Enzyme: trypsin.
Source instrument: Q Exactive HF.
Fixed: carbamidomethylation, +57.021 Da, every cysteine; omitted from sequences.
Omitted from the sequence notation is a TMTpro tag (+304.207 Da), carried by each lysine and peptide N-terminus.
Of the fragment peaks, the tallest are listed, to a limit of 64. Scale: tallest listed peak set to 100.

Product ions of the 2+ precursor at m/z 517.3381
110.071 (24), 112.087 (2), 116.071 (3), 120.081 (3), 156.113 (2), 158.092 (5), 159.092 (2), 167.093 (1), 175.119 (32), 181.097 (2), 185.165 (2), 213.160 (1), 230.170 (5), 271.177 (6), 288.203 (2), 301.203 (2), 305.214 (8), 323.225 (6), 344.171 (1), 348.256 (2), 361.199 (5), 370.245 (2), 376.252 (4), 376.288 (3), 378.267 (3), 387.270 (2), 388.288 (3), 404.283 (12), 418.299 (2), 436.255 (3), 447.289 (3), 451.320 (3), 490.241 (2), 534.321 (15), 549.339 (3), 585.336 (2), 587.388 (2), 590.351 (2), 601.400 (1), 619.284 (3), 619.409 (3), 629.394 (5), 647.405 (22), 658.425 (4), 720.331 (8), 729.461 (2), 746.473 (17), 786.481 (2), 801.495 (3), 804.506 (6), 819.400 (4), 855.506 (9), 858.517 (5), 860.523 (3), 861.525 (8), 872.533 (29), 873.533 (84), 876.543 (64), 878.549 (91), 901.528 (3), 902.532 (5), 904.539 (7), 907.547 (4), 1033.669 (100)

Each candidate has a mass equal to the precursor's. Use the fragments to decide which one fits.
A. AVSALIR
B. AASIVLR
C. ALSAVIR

Choice B (AASIVLR). Matched b and y ions by option: 5 for A, 10 for B and 7 for C.

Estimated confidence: high
Ion assignments: y1+ at 175.119; y2+ at 288.203; y3+ at 387.270; y5+ at 587.388; y6+ at 658.425; b1+ at 376.252; b2+ at 447.289; b3+ at 534.321; b4+ at 647.405; b5+ at 746.473; y1-NH3+ at 158.092; y2-NH3+ at 271.177; y3-NH3+ at 370.245; b4-H2O+ at 629.394; a1+ at 348.256; a4+ at 619.409; precursor+ at 1033.669; Imm-R-NH3 at 112.087; intact tag at 305.214